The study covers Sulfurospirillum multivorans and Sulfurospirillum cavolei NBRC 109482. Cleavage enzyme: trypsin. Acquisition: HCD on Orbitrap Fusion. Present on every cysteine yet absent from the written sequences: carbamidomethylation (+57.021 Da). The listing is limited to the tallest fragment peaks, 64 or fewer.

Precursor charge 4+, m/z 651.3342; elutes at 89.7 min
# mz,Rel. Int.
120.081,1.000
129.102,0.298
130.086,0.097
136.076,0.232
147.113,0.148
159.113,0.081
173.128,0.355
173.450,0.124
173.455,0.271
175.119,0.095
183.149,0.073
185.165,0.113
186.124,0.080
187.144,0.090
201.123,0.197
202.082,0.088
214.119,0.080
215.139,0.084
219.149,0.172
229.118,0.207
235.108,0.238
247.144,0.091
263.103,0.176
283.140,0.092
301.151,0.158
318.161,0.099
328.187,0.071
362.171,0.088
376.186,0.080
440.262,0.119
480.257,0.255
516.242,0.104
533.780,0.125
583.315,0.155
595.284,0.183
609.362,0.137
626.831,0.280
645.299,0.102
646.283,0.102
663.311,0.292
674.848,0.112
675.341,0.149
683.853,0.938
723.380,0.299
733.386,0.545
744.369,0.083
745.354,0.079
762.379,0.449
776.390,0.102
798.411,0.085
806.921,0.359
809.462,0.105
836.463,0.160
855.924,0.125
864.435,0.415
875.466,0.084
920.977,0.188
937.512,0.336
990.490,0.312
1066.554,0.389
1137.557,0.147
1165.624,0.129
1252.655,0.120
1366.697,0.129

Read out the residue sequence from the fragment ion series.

Taking the precursor at m/z 651.3342 with its charge of 4+, we get a neutral mass of 2601.308 Da.

In the y series, reading runs from the C-terminus and begins at water plus a proton (19.018):
y1 175.119: +156.101 = R
y? 480.257: +305.138 = a gap (residues unknown)
y? 595.284: +115.027 = D
y? 723.380: +128.096 = K
y? 836.463: +113.083 = L/I
y? 937.512: +101.049 = T
y? 1066.554: +129.042 = E
y? 1165.624: +99.070 = V
y? 1252.655: +87.031 = S
y? 1366.697: +114.042 = N
From the final y ion to the whole peptide (MH+): 1235.62 = a gap (residues unknown)

Starting from a proton (1.007), the b series reads from the N-terminus:
b2 186.124: +185.117 = possibly G + K
b3 301.151: +115.027 = D
b5 516.242: +215.091 = possibly N + T, or Q + S
b6 663.311: +147.069 = F
b7 762.379: +99.068 = V
b8 875.466: +113.087 = L/I
b9 990.490: +115.024 = D
b10 1137.557: +147.067 = F

Between the cleavages of b 1137.557 and y 1366.697, by the precursor mass: 99.07 = V

Result: <185.117>D<215.091>FVLDFVNSVETLKD<305.138>R, incomplete where a mass is shown. Leu and Ile weigh the same, so both are written L.

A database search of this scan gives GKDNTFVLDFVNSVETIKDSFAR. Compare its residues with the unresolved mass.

GK weighs 185.116, for the gap of 185.117.
NT weighs 215.091, for the gap of 215.091.
SFA weighs 305.138, for the gap of 305.138.
The whole peptide comes to 2601.307 Da, against 2601.308 measured.

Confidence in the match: 0.99
Fragment ions:
imm(F) 120.08
y1 175.12
b2 186.12
int TI-28 187.14
int LD-28 201.12
int NS 202.08
int VN 214.12
int TI 215.14
int FV-28 219.15
int LD 229.12
int SF 235.11
int FV 247.14
int DF 263.10
b3-18 283.14
b3 301.15
int VLD 328.19
int DFV 362.17
int LDF 376.19
y4 480.26
b5 516.24
y9^2+ 533.78
y10^2+ 583.32
y5 595.28
y11^2+ 626.83
b6-18 645.30
b6-17 646.28
b6 663.31
y12-18^2+ 674.85
y12-17^2+ 675.34
y12^2+ 683.85
y6 723.38
y13^2+ 733.39
b7-18 744.37
b7-17 745.35
b7 762.38
y14-17^2+ 798.41
y14^2+ 806.92
y7 836.46
y15-17^2+ 855.92
y15^2+ 864.44
b8 875.47
y16^2+ 920.98
y8 937.51
b9 990.49
y9 1066.55
b10 1137.56
y10 1165.62
y11 1252.66
y12 1366.70